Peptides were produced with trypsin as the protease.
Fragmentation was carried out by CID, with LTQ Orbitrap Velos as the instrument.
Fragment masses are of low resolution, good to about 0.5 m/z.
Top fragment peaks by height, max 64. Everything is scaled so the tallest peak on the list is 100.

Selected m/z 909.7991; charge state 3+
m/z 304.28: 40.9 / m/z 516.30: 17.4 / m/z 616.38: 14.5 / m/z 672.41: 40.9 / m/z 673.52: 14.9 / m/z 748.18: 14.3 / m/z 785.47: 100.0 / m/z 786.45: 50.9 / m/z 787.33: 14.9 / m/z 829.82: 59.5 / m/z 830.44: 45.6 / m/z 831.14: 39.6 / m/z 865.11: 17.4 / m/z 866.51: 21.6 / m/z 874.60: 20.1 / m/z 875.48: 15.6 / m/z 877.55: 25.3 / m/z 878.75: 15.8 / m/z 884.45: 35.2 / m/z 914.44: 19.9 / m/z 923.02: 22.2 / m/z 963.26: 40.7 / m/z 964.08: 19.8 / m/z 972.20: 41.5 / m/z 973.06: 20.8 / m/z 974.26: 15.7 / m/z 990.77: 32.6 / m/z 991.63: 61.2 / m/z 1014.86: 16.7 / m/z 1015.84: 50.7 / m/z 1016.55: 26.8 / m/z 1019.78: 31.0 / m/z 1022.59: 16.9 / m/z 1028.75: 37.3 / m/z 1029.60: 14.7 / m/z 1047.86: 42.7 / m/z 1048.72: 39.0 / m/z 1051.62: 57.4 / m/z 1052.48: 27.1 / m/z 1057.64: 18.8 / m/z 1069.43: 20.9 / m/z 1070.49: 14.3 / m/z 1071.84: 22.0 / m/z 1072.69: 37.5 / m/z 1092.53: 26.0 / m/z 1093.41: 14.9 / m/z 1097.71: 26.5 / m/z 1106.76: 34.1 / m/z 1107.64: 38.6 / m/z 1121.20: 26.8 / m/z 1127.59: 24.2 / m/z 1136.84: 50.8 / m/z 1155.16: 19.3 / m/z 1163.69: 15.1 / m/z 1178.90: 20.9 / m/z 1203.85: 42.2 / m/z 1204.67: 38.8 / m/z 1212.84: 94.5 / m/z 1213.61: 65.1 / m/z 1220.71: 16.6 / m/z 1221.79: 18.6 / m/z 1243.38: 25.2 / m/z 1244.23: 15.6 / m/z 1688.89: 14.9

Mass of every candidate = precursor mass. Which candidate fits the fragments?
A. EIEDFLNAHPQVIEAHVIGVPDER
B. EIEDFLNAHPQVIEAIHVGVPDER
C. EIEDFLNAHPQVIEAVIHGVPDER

The answer is A. Matches (b and y ions) = 19 for A, 16 for B and 16 for C.

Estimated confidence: 0.99
Peak labels:
* 304.28 = y2
* 516.30 = y4
* 616.38 = b5-H2O
* 672.41 = y6
* 673.52 = y6 iso1
* 748.18 = y20+++
* 785.47 = y7
* 786.45 = y7 iso1
* 829.82 = y15++
* 866.51 = y8-H2O
* 884.45 = y8
* 914.44 = b8-H2O
* 963.26 = b17-H2O++
* 972.20 = b17++
* 1019.78 = b18-H2O++
* 1028.75 = b18++
* 1047.86 = y19++
* 1051.62 = b9-H2O
* 1052.48 = b9-H2O iso1
* 1069.43 = b9
* 1070.49 = b9 iso1
* 1092.53 = y10
* 1093.41 = y10 iso1
* 1097.71 = b20-H2O++
* 1106.76 = b20++
* 1121.20 = y20++
* 1155.16 = b21++
* 1178.90 = y21++
* 1203.85 = b22-H2O++
* 1212.84 = b22++
* 1221.79 = y11
* 1243.38 = y22++
* 1688.89 = b15-H2O